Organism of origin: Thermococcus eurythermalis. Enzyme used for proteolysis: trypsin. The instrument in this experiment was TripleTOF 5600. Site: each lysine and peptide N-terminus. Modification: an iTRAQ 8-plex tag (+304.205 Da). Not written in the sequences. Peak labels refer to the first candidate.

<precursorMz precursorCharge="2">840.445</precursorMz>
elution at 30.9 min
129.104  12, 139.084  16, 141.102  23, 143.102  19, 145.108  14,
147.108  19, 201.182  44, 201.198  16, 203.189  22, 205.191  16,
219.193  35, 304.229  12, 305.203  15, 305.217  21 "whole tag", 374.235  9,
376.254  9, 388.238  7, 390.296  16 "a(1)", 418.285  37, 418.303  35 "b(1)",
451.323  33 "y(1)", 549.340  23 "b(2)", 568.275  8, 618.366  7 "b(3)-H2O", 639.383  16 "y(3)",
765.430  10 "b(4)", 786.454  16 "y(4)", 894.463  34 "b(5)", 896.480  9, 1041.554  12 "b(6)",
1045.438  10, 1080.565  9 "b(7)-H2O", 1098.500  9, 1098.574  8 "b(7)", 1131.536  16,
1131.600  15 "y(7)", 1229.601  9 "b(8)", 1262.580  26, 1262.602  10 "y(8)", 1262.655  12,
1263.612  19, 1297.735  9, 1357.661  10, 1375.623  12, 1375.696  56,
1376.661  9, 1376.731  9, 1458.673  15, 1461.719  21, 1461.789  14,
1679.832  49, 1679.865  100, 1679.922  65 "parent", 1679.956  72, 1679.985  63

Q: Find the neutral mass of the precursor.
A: Using (m/z − 1.00728) × 2, the mass is 1678.875 Da.

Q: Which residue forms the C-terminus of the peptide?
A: Lysine (K)

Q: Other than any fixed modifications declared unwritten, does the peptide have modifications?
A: Modifications to report: none.

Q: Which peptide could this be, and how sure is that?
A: IMSEEFGMK
Certainty: 99%

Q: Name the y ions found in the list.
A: y1, y3, y4, y7 and y8.

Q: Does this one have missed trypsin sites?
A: There are none.

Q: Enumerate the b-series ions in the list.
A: b1, b2, b4, b5, b6, b7 and b8.